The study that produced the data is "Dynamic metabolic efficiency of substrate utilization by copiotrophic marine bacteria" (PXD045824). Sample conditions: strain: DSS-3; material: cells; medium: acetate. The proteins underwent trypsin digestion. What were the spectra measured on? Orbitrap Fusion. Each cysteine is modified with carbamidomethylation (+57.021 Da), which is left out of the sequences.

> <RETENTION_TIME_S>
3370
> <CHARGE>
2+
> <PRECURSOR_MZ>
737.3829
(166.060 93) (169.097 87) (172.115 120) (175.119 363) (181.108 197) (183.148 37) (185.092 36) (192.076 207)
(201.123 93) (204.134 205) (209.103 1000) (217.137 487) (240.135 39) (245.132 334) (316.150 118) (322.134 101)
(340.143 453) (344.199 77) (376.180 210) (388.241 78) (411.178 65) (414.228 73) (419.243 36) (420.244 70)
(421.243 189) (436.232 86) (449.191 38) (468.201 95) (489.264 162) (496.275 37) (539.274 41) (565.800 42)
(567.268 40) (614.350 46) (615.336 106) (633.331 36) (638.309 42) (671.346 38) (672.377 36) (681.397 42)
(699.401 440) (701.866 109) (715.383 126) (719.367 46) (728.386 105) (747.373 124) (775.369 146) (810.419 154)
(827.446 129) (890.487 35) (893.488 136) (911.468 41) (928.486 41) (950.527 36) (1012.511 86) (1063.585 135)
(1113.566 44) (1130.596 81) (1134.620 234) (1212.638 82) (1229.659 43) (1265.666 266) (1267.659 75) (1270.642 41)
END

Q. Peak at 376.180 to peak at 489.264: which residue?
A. The residue mass of leucine or isoleucine (L/I) is 113.084, which matches the gap of 113.084.

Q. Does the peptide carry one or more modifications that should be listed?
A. No, none to report.

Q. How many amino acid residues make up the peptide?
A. Number of residues: 15.

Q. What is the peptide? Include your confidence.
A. AHMAGIGHPIIGDGK (confidence 99%)

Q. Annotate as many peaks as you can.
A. a2 at 181.11; y2 at 204.13; b2 at 209.10; b3-H2O at 322.13; b3 at 340.14; y4 at 376.18; b4 at 411.18; b5 at 468.20; y5 at 489.26; int. PIIGD at 496.28; y13++ at 633.33; b7 at 638.31; y7-H2O at 681.40; y7 at 699.40; y14++ at 701.87; parent-H2O++ at 728.39; a8 at 747.37; b8 at 775.37; y9 at 893.49; y11 at 1063.59; y12 at 1134.62; y13 at 1265.67; b13 at 1270.64

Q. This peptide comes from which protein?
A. Pseudouridine synthase (rluC, Q5LW27, Ruegeria pomeroyi), residues 257 to 271.